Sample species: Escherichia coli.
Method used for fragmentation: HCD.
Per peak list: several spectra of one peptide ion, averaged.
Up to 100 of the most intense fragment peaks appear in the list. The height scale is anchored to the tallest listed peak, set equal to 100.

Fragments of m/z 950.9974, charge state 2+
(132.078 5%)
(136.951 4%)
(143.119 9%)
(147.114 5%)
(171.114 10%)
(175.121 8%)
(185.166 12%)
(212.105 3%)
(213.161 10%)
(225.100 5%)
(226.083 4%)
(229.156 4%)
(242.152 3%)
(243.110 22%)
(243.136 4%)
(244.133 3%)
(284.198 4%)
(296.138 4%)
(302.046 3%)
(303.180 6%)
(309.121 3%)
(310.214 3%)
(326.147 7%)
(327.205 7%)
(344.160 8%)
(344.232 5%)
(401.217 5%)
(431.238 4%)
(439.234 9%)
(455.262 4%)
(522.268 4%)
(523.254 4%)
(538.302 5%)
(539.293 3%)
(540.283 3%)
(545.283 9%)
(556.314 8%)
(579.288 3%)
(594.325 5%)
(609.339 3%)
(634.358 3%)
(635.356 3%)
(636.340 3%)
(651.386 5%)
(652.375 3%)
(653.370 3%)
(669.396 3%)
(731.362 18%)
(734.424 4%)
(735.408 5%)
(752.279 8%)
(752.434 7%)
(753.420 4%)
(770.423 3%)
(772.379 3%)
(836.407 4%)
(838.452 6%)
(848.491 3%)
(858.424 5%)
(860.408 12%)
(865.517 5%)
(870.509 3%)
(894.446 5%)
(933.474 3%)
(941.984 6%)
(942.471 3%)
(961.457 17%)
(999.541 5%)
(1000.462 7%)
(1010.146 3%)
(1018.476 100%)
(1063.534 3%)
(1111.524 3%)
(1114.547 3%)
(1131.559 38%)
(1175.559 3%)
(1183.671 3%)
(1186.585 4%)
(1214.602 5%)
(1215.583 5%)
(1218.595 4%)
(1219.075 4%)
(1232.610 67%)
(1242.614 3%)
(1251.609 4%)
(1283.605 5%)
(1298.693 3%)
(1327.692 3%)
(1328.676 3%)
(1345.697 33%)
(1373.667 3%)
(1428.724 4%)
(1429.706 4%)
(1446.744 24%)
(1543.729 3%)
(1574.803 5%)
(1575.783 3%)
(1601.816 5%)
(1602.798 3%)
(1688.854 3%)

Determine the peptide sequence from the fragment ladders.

Converting the precursor at m/z 950.9974 (2+) to neutral mass gives 1899.980 Da.

y series, read from the C-terminus, starting from water plus a proton (19.018):
y1 175.121: +156.103 = R
y2 303.180: +128.059 = Q
y3 431.238: +128.058 = Q
y4 545.283: +114.045 = N
y5 731.362: +186.079 = W
y6 860.408: +129.046 = E
y7 961.457: +101.049 = T
y8 1018.476: +57.019 = G
y9 1131.559: +113.083 = L/I
y10 1232.610: +101.051 = T
y11 1345.697: +113.087 = L/I
y12 1446.744: +101.047 = T
y13 1574.803: +128.059 = Q
y14 1688.854: +114.051 = N
Difference between MH+ and the last y ion: 212.13 = a gap (could be L/I + V, in either order)

Series: b; read from: N-terminus; start: a proton (1.007):
b2 213.161: +212.154 = a gap (could be L/I + V, in either order)
b3 327.205: +114.044 = N
b4 455.262: +128.057 = Q
b5 556.314: +101.052 = T
b6 669.396: +113.082 = L/I

These singly charged ions give only part of the sequence: <212.154>NQTLTLGTEWNQQR. Leu and Ile weigh the same, so both are written L.

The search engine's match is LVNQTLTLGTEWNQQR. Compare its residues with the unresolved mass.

- LV: calculated 212.152, observed 212.154
Peptide mass: 1899.980 Da (calculated).

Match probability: 99%
Ion assignments:
1018.48,y8+
1232.61,y10+
1131.56,y9+
1345.70,y11+
1446.74,y12+
243.11,NQ internal
731.36,y5+
961.46,y7+
185.17,a2+
860.41,y6+
213.16,b2+
171.11,LG internal
143.12,LG-CO internal
545.28,y4+
175.12,y1+
344.16,NQT internal
556.31,b5+
327.21,b3+
326.15,NQT-H2O internal
1000.46,y8-H2O+
752.43,b7-H2O+
303.18,y2+
538.30,b5-H2O+
1214.60,y10-H2O+
865.52,b8-H2O+
651.39,b6-H2O+
1574.80,y13+
1215.58,y10-NH3+
431.24,y3+
836.41,y14-NH3++
1429.71,y12-NH3+
1428.72,y12-H2O+
455.26,b4+
753.42,b7-NH3+
669.40,b6+
652.38,b6-NH3+
1327.69,y11-H2O+
1688.85,y14+
1575.78,y13+ isotope
653.37,b6-NH3+ isotope
1328.68,y11-NH3+